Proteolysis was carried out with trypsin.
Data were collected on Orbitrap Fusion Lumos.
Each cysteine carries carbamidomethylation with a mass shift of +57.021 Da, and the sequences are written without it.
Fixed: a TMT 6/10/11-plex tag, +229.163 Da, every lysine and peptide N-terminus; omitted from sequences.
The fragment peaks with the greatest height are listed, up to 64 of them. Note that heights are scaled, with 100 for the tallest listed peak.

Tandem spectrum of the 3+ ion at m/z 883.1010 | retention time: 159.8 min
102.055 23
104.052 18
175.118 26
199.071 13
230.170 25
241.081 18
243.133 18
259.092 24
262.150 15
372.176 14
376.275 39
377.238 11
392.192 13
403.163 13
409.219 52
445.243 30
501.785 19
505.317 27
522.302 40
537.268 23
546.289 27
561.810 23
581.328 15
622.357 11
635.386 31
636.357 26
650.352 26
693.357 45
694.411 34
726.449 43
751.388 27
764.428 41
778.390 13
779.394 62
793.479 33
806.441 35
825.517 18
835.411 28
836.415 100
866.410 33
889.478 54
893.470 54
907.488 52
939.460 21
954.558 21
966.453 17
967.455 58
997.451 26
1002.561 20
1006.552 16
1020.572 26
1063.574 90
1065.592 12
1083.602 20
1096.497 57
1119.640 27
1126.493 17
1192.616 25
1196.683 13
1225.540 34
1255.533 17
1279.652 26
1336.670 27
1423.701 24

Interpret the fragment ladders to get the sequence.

The neutral mass of the precursor (m/z 883.1010, 3+) is 2646.281 Da.

y series, read from the C-terminus, starting from water plus a proton (19.018):
y1 376.275: +357.257 = K(+229.16)
y2 505.317: +129.042 = E
y3 636.357: +131.040 = M
y4 751.388: +115.031 = D
y5 866.410: +115.022 = D
y6 997.451: +131.041 = M
y7 1126.493: +129.042 = E
y8 1255.533: +129.040 = E
From the last y ion to the whole peptide (MH+): 1391.76 = a stretch that the mass alone does not identify

b ladder (N-terminus first), start = proton (1.007):
b ion 546.289: +545.282 = maybe C(+57.02) + R, after taking off the terminal +229.16; order not shown
b ion 693.357: +147.068 = F
b ion 806.441: +113.084 = L/I
b ion 907.488: +101.047 = T
b ion 1020.572: +113.084 = L/I
b ion 1119.640: +99.068 = V

b 1119.640 plus y 1255.533 differs from the neutral mass plus two protons by 273.12 = maybe C(+57.02) + L/I, or S + W; order not shown

So far the sequence reads (545.282 Da)FLTLV(273.12 Da)EEMDDMEK, with masses in place of the unread parts. Any L could be I.

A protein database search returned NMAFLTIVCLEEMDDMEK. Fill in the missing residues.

545.282 = (tmt)-NMA (calculated 545.283)
273.12 = C(cam)L (calculated 273.115)
The whole peptide comes to 2646.282 Da, against 2646.281 measured.

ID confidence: near certain, 99%
Fragment annotation:
102.055  Imm-E
104.052  Imm-M
230.170  intact tag
372.176  internal LEE
376.275  y1
403.163  internal CLE
505.317  y2
546.289  b3
636.357  y3
693.357  b4
751.388  y4
806.441  b5
866.410  y5
889.478  b6-H2O
907.488  b6
997.451  y6
1002.561  b7-H2O
1020.572  b7
1119.640  b8
1126.493  y7
1255.533  y8
Likely co-fragmented peptide: FCLEGMEESGSEGLEELIFSR (3+, m/z 883.42): y1 175.118, y2 262.150, y3 409.219, y4 522.302, b2 537.268, y5 635.386, b3 650.352, y6 764.428, b4 779.394, b5 836.415, y7 893.470, b6 967.455, y8 1006.552, y9 1063.574, b7 1096.497, y10 1192.616, b8 1225.540, y11 1279.652, y12 1336.670, y13 1423.701